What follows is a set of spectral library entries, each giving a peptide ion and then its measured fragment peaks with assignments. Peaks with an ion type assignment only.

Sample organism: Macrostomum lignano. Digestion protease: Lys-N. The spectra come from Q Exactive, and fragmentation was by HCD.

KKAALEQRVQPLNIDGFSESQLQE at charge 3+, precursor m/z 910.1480
101.07 | 32 <imm. Q>
102.06 | 16 <imm. E>
120.08 | 43 <imm. F>
129.10 | 48 <b2++>
130.05 | 13 <y1-H2O>
148.06 | 11 <y1>
199.07 | 14 <int SE-H2O>
216.10 | 31 <int SQ>
217.08 | 19 <int SE>
242.15 | 49 <int QL>
258.11 | 100 <y2-H2O>
259.09 | 78 <y2-NH3>
276.12 | 53 <y2>
325.19 | 15 <int VQP>
372.18 | 15 <y3-NH3>
389.20 | 17 <y3>
576.85 | 30 <b10++>
681.91 | 11 <b12++>
738.94 | 22 <b13++>
795.48 | 20 <b14++>
852.99 | 28 <b15++>
881.50 | 35 <b16++>
955.04 | 40 <b17++>
989.55 | 13 <b18-H2O++>
998.55 | 15 <b18++>
1054.57 | 12 <b19-NH3++>
1063.08 | 23 <b19++>
1098.09 | 16 <b20-NH3++>
1106.59 | 16 <b20++>
1152.69 | 19 <b10>
1161.62 | 11 <b21-H2O++>
1170.62 | 34 <b21++>
1227.16 | 20 <b22++>
Confidence: firm, 99%

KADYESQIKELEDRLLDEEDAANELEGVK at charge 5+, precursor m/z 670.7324
102.06 | 40 <imm. E>
129.10 | 100 <y1-H2O>
130.09 | 17 <y1-NH3>
136.08 | 20 <imm. Y>
147.11 | 32 <y1>
186.09 | 9 <int AN>
187.07 | 11 <int AD>
216.10 | 15 <int SQ>
226.08 | 9 <int NE-H2O>
244.09 | 15 <int NE>
245.08 | 14 <int ED>
303.20 | 38 <y3>
414.24 | 14 <y4-H2O>
432.25 | 33 <y4>
545.33 | 42 <y5>
596.80 | 9 <b10++>
644.67 | 10 <b16+++>
674.37 | 29 <y6>
683.02 | 28 <b17+++>
726.03 | 26 <b18+++>
769.05 | 13 <b19+++>
769.38 | 22 <b19+++ isotope>
771.39 | 18 <y7-NH3>
788.42 | 59 <y7>
807.39 | 77 <b20+++>
822.36 | 12 <b7>
831.07 | 14 <b21+++>
842.43 | 15 <y8-NH3>
859.45 | 22 <y8>
935.45 | 17 <b8>
1024.02 | 9 <b17++>
1210.58 | 12 <b20++>
Confidence: firm, 99%

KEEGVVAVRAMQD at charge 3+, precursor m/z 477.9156
101.07 | 36 <imm. Q>
102.06 | 17 <imm. E>
116.03 | 15 <y1-H2O>
134.05 | 87 <y1>
143.12 | 20 <int VA-CO>
171.11 | 14 <int VA>
240.13 | 30 <b2-H2O>
244.09 | 27 <y2-H2O>
245.08 | 37 <y2-NH3>
258.15 | 31 <b2>
327.22 | 14 <int AVR>
369.18 | 20 <b3-H2O>
387.19 | 18 <b3>
444.21 | 19 <b4>
484.78 | 20 <b9++>
515.28 | 24 <a5>
520.30 | 18 <b10++>
525.27 | 15 <b5-H2O>
543.28 | 100 <b5>
603.26 | 23 <y5-NH3>
642.35 | 29 <b6>
702.33 | 33 <y6-NH3>
719.35 | 24 <y6>
773.36 | 60 <y7-NH3>
790.39 | 42 <y7>
Confidence: firm, 99%

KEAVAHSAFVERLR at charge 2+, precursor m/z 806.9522
101.11 | 10 <a1>
102.06 | 14 <imm. E>
110.07 | 52 <imm. H>
112.09 | 10 <imm. R-NH3>
120.08 | 13 <imm. F>
175.12 | 47 <y1>
240.13 | 19 <b2-H2O>
288.20 | 10 <y2>
329.18 | 11 <b3>
444.30 | 12 <y3>
593.33 | 14 <y10++>
636.35 | 14 <b6>
678.38 | 55 <y12++>
797.95 | 28 <precursor-H2O++>
798.44 | 100 <precursor-NH3++>
960.53 | 13 <y8-NH3>
977.56 | 13 <y8>
1097.59 | 11 <y9-NH3>
1114.62 | 15 <y9>
1185.65 | 10 <y10>
Confidence: firm, 99%

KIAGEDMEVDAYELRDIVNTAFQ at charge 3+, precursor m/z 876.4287
101.07 | 4 <imm. Q>
102.06 | 3 <imm. E>
120.08 | 62 <imm. F>
130.05 | 55 <y1-NH3>
136.08 | 8 <imm. Y>
147.08 | 100 <y1>
198.09 | 8 <int NT-H2O>
216.10 | 10 <int NT>
229.12 | 3 <int EV>
242.19 | 3 <b2>
277.12 | 14 <y2-NH3>
287.14 | 5 <int NTA>
294.15 | 63 <y2>
313.22 | 4 <b3>
365.18 | 3 <y3>
499.29 | 3 <b5>
614.31 | 5 <b6>
874.40 | 5 <b8>
918.43 | 9 <b16++>
973.46 | 3 <b9>
974.97 | 10 <b17++>
1024.50 | 11 <b18++>
1081.53 | 8 <b19++>
1088.49 | 5 <b10>
1123.05 | 5 <b20-H2O++>
1132.05 | 3 <b20++>
1158.57 | 3 <b21-H2O++>
1167.57 | 5 <b21++>
Confidence: firm, 99%